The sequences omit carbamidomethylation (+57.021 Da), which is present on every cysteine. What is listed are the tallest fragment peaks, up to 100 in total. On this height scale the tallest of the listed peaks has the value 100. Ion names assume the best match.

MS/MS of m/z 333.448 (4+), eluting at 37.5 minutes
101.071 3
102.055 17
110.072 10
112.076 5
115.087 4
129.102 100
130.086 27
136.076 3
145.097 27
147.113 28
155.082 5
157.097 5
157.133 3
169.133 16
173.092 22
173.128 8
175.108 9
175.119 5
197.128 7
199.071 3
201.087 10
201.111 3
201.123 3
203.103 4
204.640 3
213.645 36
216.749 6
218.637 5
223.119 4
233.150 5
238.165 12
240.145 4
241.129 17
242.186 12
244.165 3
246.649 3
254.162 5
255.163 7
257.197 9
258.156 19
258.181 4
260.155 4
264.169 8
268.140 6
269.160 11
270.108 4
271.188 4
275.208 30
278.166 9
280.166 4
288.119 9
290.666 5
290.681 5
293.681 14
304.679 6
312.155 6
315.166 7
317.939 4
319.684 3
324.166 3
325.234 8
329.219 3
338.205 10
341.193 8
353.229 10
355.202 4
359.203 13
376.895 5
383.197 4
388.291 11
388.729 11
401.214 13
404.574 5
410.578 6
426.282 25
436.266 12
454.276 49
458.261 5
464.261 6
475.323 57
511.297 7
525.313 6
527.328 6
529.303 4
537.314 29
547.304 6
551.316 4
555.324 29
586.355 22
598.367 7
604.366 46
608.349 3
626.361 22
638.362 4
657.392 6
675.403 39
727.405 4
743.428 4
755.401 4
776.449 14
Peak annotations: none made
Potential peptides: no confident match
Measured neutral mass: 1329.763 Da

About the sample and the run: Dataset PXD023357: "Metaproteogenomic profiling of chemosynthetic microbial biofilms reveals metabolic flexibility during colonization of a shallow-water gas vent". Conditions of this sample: organism: microbial mat metagenome (Epsilon- and Gammaproteobacteria); material: filamentous microbial biofilm; setting: shallow-water marine gas vent, about 3 m depth; extract: total protein, Laemmli buffer and urea, in-gel trypsin digest; method: label-free nanoLC-MS/MS, C18, Q Exactive HF, data-dependent acquisition. Proteins were cut into peptides with trypsin.